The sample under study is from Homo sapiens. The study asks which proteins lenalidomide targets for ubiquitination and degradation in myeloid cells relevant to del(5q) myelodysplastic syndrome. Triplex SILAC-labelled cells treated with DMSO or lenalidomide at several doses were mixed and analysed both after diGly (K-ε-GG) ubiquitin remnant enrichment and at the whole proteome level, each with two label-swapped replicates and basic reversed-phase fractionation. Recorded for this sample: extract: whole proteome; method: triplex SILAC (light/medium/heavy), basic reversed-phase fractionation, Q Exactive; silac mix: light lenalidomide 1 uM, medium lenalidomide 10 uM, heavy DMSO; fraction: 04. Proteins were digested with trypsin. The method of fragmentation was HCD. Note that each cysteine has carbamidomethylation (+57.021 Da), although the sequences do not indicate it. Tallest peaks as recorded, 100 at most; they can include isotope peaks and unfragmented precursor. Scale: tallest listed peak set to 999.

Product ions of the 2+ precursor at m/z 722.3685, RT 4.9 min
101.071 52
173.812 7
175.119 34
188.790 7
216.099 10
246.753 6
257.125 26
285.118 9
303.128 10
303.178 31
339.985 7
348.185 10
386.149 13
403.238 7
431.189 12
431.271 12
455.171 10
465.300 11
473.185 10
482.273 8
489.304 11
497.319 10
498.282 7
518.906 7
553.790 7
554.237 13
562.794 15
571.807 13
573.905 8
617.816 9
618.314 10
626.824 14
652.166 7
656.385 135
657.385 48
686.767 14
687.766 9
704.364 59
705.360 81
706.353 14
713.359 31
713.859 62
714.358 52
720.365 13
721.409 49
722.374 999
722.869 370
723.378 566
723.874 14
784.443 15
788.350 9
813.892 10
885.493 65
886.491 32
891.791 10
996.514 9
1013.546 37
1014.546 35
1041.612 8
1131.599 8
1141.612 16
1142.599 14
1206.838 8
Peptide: SSQQQTQPQKQR (0.99)
Modified residues: none | Calculated mass: 1442.7226 Da | Mass error: -0.1 ppm | Share of listed intensity explained: 67% | Bond coverage: 8 of 11 | Protein: Cell division cycle and apoptosis regulator protein 1 (CCAR1, Q8IX12) | Residues: 137-148 | Protein's organism: Homo sapiens | Measured neutral mass: 1442.722 Da | Order taken from the database: S1-Q3, P8-Q9
Peak identities: 722.374 is p(2+), 722.869 is p(2+) isotope, 656.385 is y5, 885.493 is y7, 713.859 is p-NH3(2+), 714.358 is p-NH3(2+) isotope, 101.071 is imm Q, 657.385 is y5 isotope, 1013.546 is y8, 1014.546 is y8 isotope, 175.119 is y1, 886.491 is y7 isotope, 303.178 is y2, 713.359 is p-H2O(2+), 257.125 is internal QQ, 1141.612 is y9, 562.794 is y9-NH3(2+), 784.443 is y6, 626.824 is y10-NH3(2+), 431.271 is y3, 431.189 is b4, 303.128 is b3, 216.099 is internal SQ, 996.514 is y8-NH3, 285.118 is b3-H2O, 788.350 is b7, 482.273 is internal QPQK, 498.282 is y8-H2O(2+)